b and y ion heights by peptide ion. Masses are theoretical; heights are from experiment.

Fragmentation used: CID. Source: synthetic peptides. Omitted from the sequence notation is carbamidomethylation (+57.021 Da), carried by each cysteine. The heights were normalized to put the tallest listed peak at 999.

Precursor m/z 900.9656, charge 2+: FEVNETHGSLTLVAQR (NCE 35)
277.118	45	b2
303.178	19	y2
374.215	199	y3
376.187	34	b3
444.269	18	y8^2
473.283	149	y4
490.230	15	b4
501.220	8	b9^2
541.309	82	y10^2
586.367	110	y5
591.833	69	y11^2
608.286	7	b11^2
619.272	67	b5
656.354	49	y12^2
687.415	254	y6
713.376	327	y13^2
714.362	19	b13^2
720.320	59	b6
749.880	72	b14^2
762.910	649	y14^2
800.499	208	y7
827.431	70	y15^2
857.379	329	b7
887.531	244	y8
914.400	73	b8
944.552	999	y9
1001.432	79	b9
1081.611	722	y10
1114.516	97	b10
1182.659	455	y11
1215.564	48	b11
1311.702	149	y12
1328.648	108	b12
1425.745	70	y13
1427.717	263	b13
1498.754	66	b14
1524.813	26	y14
1626.812	62	b15
1653.855	5	y15

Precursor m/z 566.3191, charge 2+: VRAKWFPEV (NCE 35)
228.158	23	b4^2
247.129	28	y2
256.177	31	b2
321.198	4	b5^2
327.214	18	b3
344.182	520	y3
394.732	27	b6^2
403.216	5	y6^2
443.258	76	b7^2
455.309	126	b4
491.250	186	y4
507.780	682	b8^2
516.785	508	y8^2
641.388	146	b5
677.329	20	y5
788.457	999	b6
805.424	7	y6
876.461	43	y7
885.509	19	b7
1014.552	11	b8
1032.562	5	y8

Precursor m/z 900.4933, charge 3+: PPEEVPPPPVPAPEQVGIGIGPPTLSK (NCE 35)
347.229	16	y3
406.747	8	y8^2
435.258	8	y9^2
448.277	21	y4
453.198	60	b4
520.311	43	y11^2
545.329	40	y5
552.266	479	b5
569.845	51	y12^2
633.874	15	y13^2
642.382	879	y6
649.319	41	b6
698.396	46	y14^2
699.404	737	y7
746.922	194	y15^2
782.441	31	y16^2
812.488	182	y8
830.967	999	y17^2
843.425	46	b8
869.509	457	y9
880.501	56	y18^2
940.477	35	b9
977.554	7	y20^2
982.593	96	y10
1039.546	958	b10
1039.615	958	y11
1074.607	168	y22^2
1136.599	34	b11
1138.683	66	y12
1188.662	15	y24^2
1207.636	264	b12
1266.742	30	y13
1301.710	16	y26^2
1304.688	7	b13
1395.784	17	y14
1433.731	16	b14
1492.837	27	y15
1561.790	8	b15
1563.874	15	y16
1660.858	53	b16
1660.927	53	y17
1717.880	3	b17
1887.985	8	b19

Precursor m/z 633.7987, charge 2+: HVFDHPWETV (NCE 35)
219.134	48	y2
237.135	262	b2
318.648	11	b5^2
348.177	21	y3
367.174	29	b6^2
384.203	28	b3
442.201	3	y7^2
460.214	181	b7^2
499.230	190	b4
515.735	90	y8^2
524.735	999	b8^2
534.256	44	y4
565.269	11	y9^2
575.259	750	b9^2
636.289	95	b5
733.342	40	b6
768.367	55	y6
883.394	38	y7
919.421	156	b7
1030.463	415	y8
1048.464	134	b8
1129.531	79	y9
1149.511	7	b9

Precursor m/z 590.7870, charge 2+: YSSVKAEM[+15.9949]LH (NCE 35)
251.103	198	b2
269.161	147	y2
338.135	67	b3
372.689	203	y6^2
383.193	7	b7^2
416.196	155	y3
422.223	85	y7^2
437.203	110	b4
456.710	153	b8^2
465.739	999	y8^2
509.255	545	y9^2
513.252	55	b9^2
545.239	287	y4
565.298	75	b5
616.276	833	y5
636.335	152	b6
744.371	859	y6
765.378	162	b7
843.439	232	y7
912.413	182	b8
930.471	294	y8
1017.503	29	y9
1025.497	955	b9

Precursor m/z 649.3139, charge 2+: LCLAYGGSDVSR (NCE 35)
262.151	56	y2
274.122	305	b2
339.164	4	y7^2
361.219	46	y3
387.206	248	b3
456.215	11	y9^2
458.243	297	b4
476.246	68	y4
512.757	28	y10^2
563.278	98	y5
620.300	328	y6
621.307	545	b5
677.321	992	y7
678.328	344	b6
735.349	63	b7
822.381	51	b8
840.385	999	y8
911.422	734	y9
937.408	41	b9
1024.506	770	y10
1036.477	91	b10
1123.509	35	b11
1184.536	9	y11